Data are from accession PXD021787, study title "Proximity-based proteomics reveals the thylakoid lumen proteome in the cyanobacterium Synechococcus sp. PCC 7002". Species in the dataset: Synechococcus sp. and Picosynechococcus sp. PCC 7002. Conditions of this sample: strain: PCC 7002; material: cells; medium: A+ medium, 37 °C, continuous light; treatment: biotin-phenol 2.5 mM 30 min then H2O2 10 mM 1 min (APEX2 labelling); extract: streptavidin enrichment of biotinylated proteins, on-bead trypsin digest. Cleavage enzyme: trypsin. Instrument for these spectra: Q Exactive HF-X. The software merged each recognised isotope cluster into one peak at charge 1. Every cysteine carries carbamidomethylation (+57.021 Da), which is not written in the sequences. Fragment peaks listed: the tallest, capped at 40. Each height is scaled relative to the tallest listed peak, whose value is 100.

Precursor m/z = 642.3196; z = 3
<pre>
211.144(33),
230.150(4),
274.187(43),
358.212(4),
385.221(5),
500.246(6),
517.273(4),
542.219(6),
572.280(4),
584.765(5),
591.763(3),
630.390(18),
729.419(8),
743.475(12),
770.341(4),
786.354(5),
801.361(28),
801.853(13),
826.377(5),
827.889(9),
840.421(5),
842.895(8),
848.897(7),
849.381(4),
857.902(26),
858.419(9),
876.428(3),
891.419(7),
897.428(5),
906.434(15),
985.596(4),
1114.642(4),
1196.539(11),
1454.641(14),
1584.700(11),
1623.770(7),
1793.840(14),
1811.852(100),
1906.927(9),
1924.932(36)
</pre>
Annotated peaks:
274.187 y2 +VR
517.273 y4 +NE
729.419 y6 +VL
1454.641 y13
801.361 y14++ +F
857.902 y15++ +L
1811.852 y16 +P
906.434 y16++
211.144 b2 +LP
1196.539 b11
385.221 y3-H2O
500.246 y4-NH3
1584.700 y14-NH3
848.897 y15-H2O++
849.381 y15-NH3++
1793.840 y16-H2O
897.428 y16-H2O++
1924.932 prec
358.212 int(PLF)
Potential peptides:
  LPLFNASSAQEVLNEVR + a calcium ion in place of two protons (+37.947 Da) (site open) - possible, 40%